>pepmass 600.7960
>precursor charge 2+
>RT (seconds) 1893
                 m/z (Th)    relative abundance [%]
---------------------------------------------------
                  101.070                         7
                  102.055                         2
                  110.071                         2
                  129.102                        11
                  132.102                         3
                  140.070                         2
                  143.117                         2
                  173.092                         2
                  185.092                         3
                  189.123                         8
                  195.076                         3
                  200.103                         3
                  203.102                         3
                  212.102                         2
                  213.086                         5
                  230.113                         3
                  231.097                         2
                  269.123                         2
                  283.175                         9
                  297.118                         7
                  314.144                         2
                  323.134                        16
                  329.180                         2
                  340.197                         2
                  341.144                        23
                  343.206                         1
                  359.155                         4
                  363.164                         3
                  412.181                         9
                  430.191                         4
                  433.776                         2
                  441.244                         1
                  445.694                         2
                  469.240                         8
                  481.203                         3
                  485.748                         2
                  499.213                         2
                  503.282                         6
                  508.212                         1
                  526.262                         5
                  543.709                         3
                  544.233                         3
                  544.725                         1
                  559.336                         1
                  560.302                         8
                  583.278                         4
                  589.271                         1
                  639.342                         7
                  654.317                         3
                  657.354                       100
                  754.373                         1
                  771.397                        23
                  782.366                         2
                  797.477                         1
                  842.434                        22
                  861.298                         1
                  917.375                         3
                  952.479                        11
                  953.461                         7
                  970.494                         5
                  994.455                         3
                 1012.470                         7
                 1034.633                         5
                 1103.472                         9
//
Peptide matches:
1) ETQANPGKGEGL 99%
PTMs: none | Formula: C49H81N15O20 | Monoisotopic mass: 1199.5782 Da | Precursor error: -0.7 ppm | Share of listed intensity explained: 76% | Precursor neutral mass: 1199.577 Da | Order taken from the database: E1-T2, K8-E10
Peak annotations:
132.102  y1 +L
189.123  y2 +G
503.282  y5 +KGE
560.302  y6 +G
657.354  y7 +P
329.180  y7++
771.397  y8 +N
842.434  y9 +A
970.494  y10 +Q
485.748  y10++
231.097  b2 +ET
359.155  b3 +Q
430.191  b4 +A
544.233  b5 +N
1012.470  b10
639.342  y7-H2O
754.373  y8-NH3
952.479  y10-H2O
953.461  y10-NH3
213.086  b2-H2O
341.144  b3-H2O
412.181  b4-H2O
994.455  b10-H2O
102.055  a1
203.102  a2
200.103  QA internal
212.102  NP internal
230.113  TQ internal
269.123  NPG internal
283.175  PGK internal
314.144  QAN internal
340.197  PGKG internal
469.240  PGKGE internal
526.262  PGKGEG internal
101.070  Imm-Q

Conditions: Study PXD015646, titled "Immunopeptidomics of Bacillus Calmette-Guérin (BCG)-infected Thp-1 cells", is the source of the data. PMA-differentiated THP-1 cells infected with BCG-GFP; lysis, immunoprecipitation with W6/32 (HLA class I), acid elution, RP-HPLC cleanup into two pooled fractions (odd/even); nanoLC-MS/MS on Orbitrap Fusion Lumos, HCD, searched with no enzyme specificity. Recorded for this sample: organism: Homo sapiens infected with Mycobacterium bovis BCG; strain: THP-1; material: macrophage-like cells (PMA-differentiated); treatment: infection with BCG-GFP; extract: HLA class I-bound peptides (W6/32 immunoprecipitation); fraction: pooled odd HPLC fractions. The peptides under study were measured in the absence of a protease digestion step. For these measurements the instrument was Orbitrap Fusion Lumos.